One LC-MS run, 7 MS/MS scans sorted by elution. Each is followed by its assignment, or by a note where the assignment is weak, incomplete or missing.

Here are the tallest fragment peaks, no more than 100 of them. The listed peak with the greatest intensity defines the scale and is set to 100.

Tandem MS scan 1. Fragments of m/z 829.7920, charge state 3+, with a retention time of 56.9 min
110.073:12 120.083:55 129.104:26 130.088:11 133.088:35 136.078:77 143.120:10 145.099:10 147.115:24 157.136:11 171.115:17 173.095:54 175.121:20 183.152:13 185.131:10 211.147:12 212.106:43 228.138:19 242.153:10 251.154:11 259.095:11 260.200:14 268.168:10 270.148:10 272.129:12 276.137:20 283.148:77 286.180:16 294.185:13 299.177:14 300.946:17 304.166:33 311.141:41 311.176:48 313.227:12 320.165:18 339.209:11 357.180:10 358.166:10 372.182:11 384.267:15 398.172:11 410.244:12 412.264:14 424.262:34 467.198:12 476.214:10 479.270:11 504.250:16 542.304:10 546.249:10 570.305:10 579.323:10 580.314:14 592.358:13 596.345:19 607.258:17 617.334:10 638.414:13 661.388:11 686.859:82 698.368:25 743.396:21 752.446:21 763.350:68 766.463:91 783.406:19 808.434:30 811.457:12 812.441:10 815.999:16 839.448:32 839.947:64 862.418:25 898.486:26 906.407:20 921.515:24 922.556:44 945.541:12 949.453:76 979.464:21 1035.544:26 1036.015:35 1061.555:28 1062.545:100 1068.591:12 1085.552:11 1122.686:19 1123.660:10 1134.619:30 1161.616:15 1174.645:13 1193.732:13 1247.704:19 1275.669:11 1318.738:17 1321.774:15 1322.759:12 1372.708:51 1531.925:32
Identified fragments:
147.115 y(1)
260.200 y(2)
638.414 y(6)
922.556 y(9)
1122.686 y(11)
1193.732 y(12)
1321.774 y(14)
661.388 y(14)++
1531.925 y(16)
766.463 y(16)++
815.999 y(17)++
311.141 b(2)
398.172 b(3)
129.104 y(1)-H2O
130.088 y(1)-NH3
1247.704 y(13)-NH3
467.198 b(4)-H2O
1161.616 b(23)-H2O++
283.148 a(2)
242.153 int. LGA
268.168 int. PLG
299.177 int. IGQ
339.209 int. PLGA
358.166 int. EEV
372.182 int. IEE
410.244 int. PLGAA
110.073 imm. H
120.083 imm. F
136.078 imm. Y
Top candidate: YFSSIEEVPLGAASIGQVHAAVLK at M+1 (prob. 0.90)
Modified residues: none; Molecular formula: C114H180N28O34; Theoretical neutral mass: 2485.3217 Da; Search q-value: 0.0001; Precursor neutral mass: 2486.354 Da (M+1 peak)

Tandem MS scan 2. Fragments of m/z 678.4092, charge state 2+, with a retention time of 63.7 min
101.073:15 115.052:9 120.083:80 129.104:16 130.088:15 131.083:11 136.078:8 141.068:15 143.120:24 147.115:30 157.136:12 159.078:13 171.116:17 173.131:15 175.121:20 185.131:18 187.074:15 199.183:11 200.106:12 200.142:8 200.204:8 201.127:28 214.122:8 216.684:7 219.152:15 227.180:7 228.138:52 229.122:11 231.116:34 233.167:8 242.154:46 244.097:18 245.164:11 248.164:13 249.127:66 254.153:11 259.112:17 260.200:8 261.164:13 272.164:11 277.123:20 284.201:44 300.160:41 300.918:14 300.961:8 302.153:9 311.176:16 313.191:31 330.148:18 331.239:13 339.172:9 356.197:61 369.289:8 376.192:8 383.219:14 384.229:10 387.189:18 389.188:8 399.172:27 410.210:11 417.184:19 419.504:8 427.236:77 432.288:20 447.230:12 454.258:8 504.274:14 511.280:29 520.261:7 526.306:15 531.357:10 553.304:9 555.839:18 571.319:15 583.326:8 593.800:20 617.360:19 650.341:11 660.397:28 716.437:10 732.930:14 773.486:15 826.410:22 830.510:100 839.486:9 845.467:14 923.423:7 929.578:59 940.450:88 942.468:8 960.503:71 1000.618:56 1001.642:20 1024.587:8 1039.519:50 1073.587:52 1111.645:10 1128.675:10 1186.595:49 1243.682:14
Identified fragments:
147.115 y(1)
260.200 y(2)
331.239 y(3)
432.288 y(4)
531.357 y(5)
660.397 y(6)
773.486 y(7)
830.510 y(8)
929.578 y(9)
1000.618 y(10)
1128.675 y(11)
115.052 b(1)
228.138 b(2)
356.197 b(3)
427.236 b(4)
526.306 b(5)
583.326 b(6)
129.104 y(1)-H2O
130.088 y(1)-NH3
1111.645 y(11)-NH3
555.839 y(11)-H2O++
339.172 b(3)-NH3
410.210 b(4)-NH3
200.142 a(2)
254.153 int. VTA-H2O
272.164 int. VTA
300.160 int. GLE
313.191 int. LQA
101.073 imm. Q
Top candidate: [Carbamyl]-ALQAVGLEVTAIK (prob. 0.85); or something else (prob. 0.15)
Modified residues: carbamylation on the N-terminus; Molecular formula: C60H106N16O19; Theoretical neutral mass: 1354.7820 Da; Precursor mass error: +16.1 ppm; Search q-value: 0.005; Precursor neutral mass: 1354.804 Da

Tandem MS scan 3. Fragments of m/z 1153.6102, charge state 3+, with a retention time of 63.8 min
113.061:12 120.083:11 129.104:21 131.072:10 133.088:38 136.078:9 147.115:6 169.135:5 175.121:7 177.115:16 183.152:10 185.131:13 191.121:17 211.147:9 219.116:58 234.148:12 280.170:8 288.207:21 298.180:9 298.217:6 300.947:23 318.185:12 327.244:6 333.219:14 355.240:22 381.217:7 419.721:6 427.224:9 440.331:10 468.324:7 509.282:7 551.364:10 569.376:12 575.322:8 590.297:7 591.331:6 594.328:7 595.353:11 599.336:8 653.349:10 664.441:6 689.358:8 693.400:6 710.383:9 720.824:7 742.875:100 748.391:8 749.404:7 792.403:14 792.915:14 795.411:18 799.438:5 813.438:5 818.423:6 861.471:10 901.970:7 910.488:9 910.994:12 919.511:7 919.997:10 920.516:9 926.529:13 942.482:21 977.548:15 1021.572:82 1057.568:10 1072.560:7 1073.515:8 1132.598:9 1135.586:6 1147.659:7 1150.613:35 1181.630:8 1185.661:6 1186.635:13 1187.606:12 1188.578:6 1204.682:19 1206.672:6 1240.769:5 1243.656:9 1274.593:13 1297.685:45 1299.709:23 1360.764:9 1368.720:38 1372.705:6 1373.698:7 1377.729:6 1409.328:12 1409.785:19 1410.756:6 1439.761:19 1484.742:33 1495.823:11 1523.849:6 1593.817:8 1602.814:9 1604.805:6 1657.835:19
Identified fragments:
147.115 y(1)
234.148 y(2)
333.219 y(3)
595.353 y(5)
298.180 y(5)++
710.383 y(6)
1021.572 y(9)
1150.613 y(10)
1297.685 y(11)
1368.720 y(12)
1439.761 y(13)
1602.814 y(14)
185.131 b(2)
298.217 b(3)
355.240 b(4)
468.324 b(5)
569.376 b(6)
926.529 b(9)
1057.568 b(10)
1185.661 b(11)
1299.709 b(12)
1495.823 b(14)
129.104 y(1)-H2O
1132.598 y(10)-H2O
792.915 y(14)-H2O++
551.364 b(6)-H2O
664.441 b(7)-H2O
919.511 b(18)-H2O++
919.997 b(18)-NH3++
1072.560 b(21)-NH3++
327.244 a(4)
440.331 a(5)
427.224 int. PTLD
689.358 int. PTLDYV
120.083 imm. F
136.078 imm. Y
Top candidate: IAIGLTLDEMKNPVTGTTYAAFEPTLDYVVSK at M+1 (prob. 0.75); or IAIGLTLDEMKN[Deamidated]PVTGTTYAAFEPTLDYVVSK (prob. 0.25)
Precursor neutral mass: 3457.809 Da (M+1 peak)

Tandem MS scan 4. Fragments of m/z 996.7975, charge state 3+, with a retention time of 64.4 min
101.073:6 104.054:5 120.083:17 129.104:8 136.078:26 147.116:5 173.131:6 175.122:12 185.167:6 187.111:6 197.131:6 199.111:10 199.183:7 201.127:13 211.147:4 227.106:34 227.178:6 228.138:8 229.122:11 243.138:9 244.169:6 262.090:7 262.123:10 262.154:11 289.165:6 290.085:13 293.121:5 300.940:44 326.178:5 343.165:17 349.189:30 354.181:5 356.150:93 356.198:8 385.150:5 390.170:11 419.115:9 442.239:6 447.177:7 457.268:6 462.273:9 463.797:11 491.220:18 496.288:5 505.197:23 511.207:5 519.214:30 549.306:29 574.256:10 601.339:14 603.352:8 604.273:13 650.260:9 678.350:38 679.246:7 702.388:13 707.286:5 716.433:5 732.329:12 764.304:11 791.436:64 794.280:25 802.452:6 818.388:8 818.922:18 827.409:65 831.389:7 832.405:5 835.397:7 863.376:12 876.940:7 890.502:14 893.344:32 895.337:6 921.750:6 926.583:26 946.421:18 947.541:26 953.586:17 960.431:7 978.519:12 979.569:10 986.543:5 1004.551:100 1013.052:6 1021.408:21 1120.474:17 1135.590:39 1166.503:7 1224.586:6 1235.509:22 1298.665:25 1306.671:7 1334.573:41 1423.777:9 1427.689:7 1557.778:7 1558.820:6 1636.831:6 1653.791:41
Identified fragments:
175.122 y(1)
262.154 y(2)
349.189 y(3)
462.273 y(4)
549.306 y(5)
678.350 y(6)
791.436 y(7)
890.502 y(8)
947.541 y(9)
1004.551 y(10)
1135.590 y(11)
1298.665 y(12)
1427.689 y(13)
1653.791 y(15)
827.409 y(15)++
876.940 y(16)++
290.085 b(2)
679.246 b(5)
794.280 b(6)
893.344 b(7)
1021.408 b(8)
1120.474 b(9)
1235.509 b(10)
1334.573 b(11)
986.543 y(10)-H2O
818.388 y(15)-H2O++
262.090 a(2)
173.131 int. SL-CO
197.131 int. VP
199.111 int. EP-CO
201.127 int. SL
227.106 int. EP
228.138 int. VQ
243.138 int. IE
343.165 int. DVQ
356.150 int. PEE
390.170 int. EPY
505.197 int. PYED
519.214 int. EPYE
604.273 int. PYEDV
650.260 int. PEEYM
732.329 int. PYEDVQ
101.073 imm. Q
104.054 imm. M
136.078 imm. Y
Top candidate: C[Carbamidomethyl]EPYEDVQVDVPEEYMGGVIESLSSR at M+1 (prob. 0.99)
Modified residues: carbamidomethylation on C1; Molecular formula: C127H195N31O48S2; Theoretical neutral mass: 2986.3212 Da; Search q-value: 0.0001; Precursor neutral mass: 2987.371 Da (M+1 peak)

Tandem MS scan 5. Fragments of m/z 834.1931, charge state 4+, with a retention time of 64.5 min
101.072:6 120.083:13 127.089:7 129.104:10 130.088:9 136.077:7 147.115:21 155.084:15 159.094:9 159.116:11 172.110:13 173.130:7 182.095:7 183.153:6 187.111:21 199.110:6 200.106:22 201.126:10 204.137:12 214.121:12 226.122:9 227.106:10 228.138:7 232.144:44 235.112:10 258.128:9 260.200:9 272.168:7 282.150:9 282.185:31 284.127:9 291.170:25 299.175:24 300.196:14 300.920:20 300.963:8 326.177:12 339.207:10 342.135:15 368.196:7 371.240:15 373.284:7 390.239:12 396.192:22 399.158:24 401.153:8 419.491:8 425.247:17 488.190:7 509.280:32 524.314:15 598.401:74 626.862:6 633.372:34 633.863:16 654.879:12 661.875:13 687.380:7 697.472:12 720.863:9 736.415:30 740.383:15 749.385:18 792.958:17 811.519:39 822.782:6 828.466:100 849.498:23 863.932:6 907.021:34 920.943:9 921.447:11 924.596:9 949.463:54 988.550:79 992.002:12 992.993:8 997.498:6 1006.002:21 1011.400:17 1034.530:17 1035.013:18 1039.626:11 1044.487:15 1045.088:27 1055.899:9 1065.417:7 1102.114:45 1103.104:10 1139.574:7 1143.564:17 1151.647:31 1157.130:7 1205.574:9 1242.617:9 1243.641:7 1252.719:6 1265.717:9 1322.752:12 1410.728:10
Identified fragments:
147.115 y(1)
260.200 y(2)
373.284 y(3)
598.401 y(5)
697.472 y(6)
811.519 y(7)
924.596 y(8)
1039.626 y(9)
1265.717 y(11)
633.372 y(11)++
1322.752 y(12)
661.875 y(12)++
1139.574 b(10)
1410.728 b(13)
749.385 b(14)++
920.943 b(17)++
949.463 b(18)++
1006.002 b(19)++
1034.530 b(20)++
129.104 y(1)-H2O
130.088 y(1)-NH3
1151.647 y(10)-NH3
1157.130 y(22)-H2O++
740.383 b(14)-H2O++
235.112 a(2)
228.138 int. GGL
284.127 int. GPE
339.207 int. PQL
342.135 int. PED
399.158 int. GPED
401.153 int. PMDG
101.072 imm. Q
120.083 imm. F
136.077 imm. Y
921.447 b(17)++ iso1
Top candidate: DFGGLYHVLHGTISPMDGIGPEDINVPQLLK at M+1 (prob. 0.99)
Modified residues: none; Molecular formula: C151H234N38O45S; Theoretical neutral mass: 3331.6911 Da; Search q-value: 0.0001; Precursor neutral mass: 3332.743 Da (M+1 peak)

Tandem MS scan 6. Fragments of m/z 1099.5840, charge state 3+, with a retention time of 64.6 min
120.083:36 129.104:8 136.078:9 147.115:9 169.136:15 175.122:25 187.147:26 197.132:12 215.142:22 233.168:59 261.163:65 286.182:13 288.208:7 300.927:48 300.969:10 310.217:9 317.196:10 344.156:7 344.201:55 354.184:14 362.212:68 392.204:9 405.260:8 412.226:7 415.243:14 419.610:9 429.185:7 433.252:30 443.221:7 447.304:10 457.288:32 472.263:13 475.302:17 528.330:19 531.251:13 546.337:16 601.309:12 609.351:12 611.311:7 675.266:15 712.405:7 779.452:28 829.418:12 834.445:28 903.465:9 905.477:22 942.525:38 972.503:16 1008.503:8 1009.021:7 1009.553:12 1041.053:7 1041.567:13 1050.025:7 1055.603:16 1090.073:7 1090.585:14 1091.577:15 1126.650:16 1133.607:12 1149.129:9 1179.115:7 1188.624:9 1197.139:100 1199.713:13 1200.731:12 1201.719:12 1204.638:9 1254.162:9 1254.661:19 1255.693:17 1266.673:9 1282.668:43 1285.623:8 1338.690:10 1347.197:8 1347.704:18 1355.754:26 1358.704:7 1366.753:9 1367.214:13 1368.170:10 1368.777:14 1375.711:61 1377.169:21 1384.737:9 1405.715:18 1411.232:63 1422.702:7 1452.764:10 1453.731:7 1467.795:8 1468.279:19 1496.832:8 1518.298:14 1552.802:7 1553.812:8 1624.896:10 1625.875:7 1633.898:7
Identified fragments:
175.122 y(1)
288.208 y(2)
609.351 y(5)
779.452 y(7)
942.525 y(8)
1055.603 y(9)
1126.650 y(10)
1255.693 y(11)
1368.777 y(12)
1496.832 y(13)
1633.898 y(14)
1041.053 y(18)++
1091.577 y(19)++
1197.139 y(21)++
1254.162 y(22)++
1282.668 y(23)++
1347.197 y(24)++
1375.711 y(25)++
1411.232 y(26)++
1518.298 y(28)++
261.163 b(2)
362.212 b(3)
475.302 b(4)
546.337 b(5)
903.465 b(9)
1188.624 y(21)-NH3++
1338.690 y(24)-NH3++
344.201 b(3)-H2O
457.288 b(4)-H2O
528.330 b(5)-H2O
1552.802 b(29)-NH3++
233.168 a(2)
447.304 a(4)
286.182 int. TIA
120.083 imm. F
136.078 imm. Y
1254.661 y(22)++ iso1
1347.704 y(24)++ iso1
Top candidate: FITIAGEGNPNTAQFTHQIEALYGLSYAIR at M+1 (prob. 0.99)
Modified residues: none; Molecular formula: C150H227N39O45; Theoretical neutral mass: 3294.6673 Da; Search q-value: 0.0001; Precursor neutral mass: 3295.730 Da (M+1 peak)

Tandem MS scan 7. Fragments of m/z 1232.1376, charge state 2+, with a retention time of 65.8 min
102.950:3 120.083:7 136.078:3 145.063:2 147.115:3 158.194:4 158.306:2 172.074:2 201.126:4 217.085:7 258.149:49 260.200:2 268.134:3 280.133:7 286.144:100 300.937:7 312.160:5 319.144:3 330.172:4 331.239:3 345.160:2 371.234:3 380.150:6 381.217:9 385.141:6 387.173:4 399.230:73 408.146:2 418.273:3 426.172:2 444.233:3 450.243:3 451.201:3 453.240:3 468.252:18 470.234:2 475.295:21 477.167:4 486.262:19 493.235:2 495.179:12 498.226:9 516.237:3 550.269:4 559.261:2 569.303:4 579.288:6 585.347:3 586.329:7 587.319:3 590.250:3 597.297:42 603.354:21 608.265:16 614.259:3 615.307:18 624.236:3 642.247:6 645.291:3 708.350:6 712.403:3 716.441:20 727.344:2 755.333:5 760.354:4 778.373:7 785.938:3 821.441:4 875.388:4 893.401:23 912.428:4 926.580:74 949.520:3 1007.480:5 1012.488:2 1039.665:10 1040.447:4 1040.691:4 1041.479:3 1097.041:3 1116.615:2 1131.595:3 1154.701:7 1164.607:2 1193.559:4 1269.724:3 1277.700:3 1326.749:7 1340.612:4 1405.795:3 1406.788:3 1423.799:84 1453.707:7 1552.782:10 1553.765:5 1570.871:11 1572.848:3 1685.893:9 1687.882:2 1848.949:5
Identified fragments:
147.115 y(1)
260.200 y(2)
331.239 y(3)
418.273 y(4)
475.295 y(5)
603.354 y(6)
716.441 y(7)
926.580 y(9)
1039.665 y(10)
1154.701 y(11)
1269.724 y(12)
1326.749 y(13)
1423.799 y(14)
712.403 y(14)++
1570.871 y(15)
785.938 y(15)++
1685.893 y(16)
1848.949 y(17)
286.144 b(2)
399.230 b(3)
486.262 b(4)
615.307 b(5)
778.373 b(6)
893.401 b(7)
585.347 y(6)-H2O
586.329 y(6)-NH3
1405.795 y(14)-H2O
268.134 b(2)-H2O
381.217 b(3)-H2O
468.252 b(4)-H2O
597.297 b(5)-H2O
875.388 b(7)-H2O
145.063 a(1)
258.149 a(2)
371.234 a(3)
201.126 int. LS
217.085 int. SE
312.160 int. LSE-H2O
330.172 int. LSE
380.150 int. SEY
385.141 int. PGDD
408.146 int. EYD
426.172 int. YDF
493.235 int. LSEY
495.179 int. SEYD
498.226 int. PGDDI
120.083 imm. F
136.078 imm. Y
1406.788 y(14)-H2O iso1
Top candidate: [Carbamidomethyl]-DLLSEYDFPGDDIPIIQGSALK (prob. 0.75); or something else (prob. 0.25)
Precursor neutral mass: 2462.261 Da

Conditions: The sample: material: bacterial cells; medium: meat simulation medium; time: exponential growth phase. Cleaved with trypsin. Fragmentation by HCD; spectra measured on Q Exactive HF-X.